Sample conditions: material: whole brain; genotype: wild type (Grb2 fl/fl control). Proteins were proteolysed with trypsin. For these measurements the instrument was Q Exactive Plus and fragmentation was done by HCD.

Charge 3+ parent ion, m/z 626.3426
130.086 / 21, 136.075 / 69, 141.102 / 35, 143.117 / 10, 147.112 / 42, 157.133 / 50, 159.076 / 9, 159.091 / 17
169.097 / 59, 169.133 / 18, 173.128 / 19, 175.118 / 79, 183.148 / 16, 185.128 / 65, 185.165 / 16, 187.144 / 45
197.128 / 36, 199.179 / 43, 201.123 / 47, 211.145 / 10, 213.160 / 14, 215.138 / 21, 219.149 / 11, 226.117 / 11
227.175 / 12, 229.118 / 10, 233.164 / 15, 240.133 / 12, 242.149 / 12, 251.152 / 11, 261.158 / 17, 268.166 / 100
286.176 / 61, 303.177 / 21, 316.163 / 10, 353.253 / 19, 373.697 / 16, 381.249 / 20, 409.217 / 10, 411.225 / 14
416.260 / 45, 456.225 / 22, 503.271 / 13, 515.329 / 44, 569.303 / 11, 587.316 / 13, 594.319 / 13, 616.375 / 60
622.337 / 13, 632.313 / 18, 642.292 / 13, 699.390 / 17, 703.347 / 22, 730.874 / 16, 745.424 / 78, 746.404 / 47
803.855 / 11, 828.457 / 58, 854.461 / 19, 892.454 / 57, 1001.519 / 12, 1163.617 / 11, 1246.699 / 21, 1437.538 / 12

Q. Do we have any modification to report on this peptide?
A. Yes, the peptide carries oxidation on M11.

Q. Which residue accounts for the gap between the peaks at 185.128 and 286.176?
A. gap=101.048; residue=threonine (T); residue mass=101.048

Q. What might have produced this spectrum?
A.
  IATIPAFGTIM(ox)ETVIQR (confidence 0.99)

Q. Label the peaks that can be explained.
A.
141.102 → internal-PA-CO
157.133 → a2
159.076 → internal-GT
169.097 → internal-PA
173.128 → internal-TV-CO
175.118 → y1
183.148 → internal-IP-CO
185.128 → b2
185.165 → internal-VI-CO
187.144 → internal-TI-CO
197.128 → internal-TI-H2O
201.123 → internal-TV
211.145 → internal-IP
213.160 → internal-VI
215.138 → internal-TI
242.149 → internal-IQ
268.166 → b3-H2O
286.176 → b3
303.177 → y2
316.163 → internal-PAF
381.249 → b4-H2O
416.260 → y3
503.271 → y8^2
515.329 → y4
587.316 → internal-PAFGTI
616.375 → y5
730.874 → y13-H2O^2
745.424 → y6
828.457 → y7-CH4SO
892.454 → y7

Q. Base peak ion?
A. m/z 268.166, ion b3-H2O, the first 3 residues (IAT), charge 1+ after loss of water.

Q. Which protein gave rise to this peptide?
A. RAB11-binding protein RELCH (Relch, Q148V7), residues 1021 to 1037.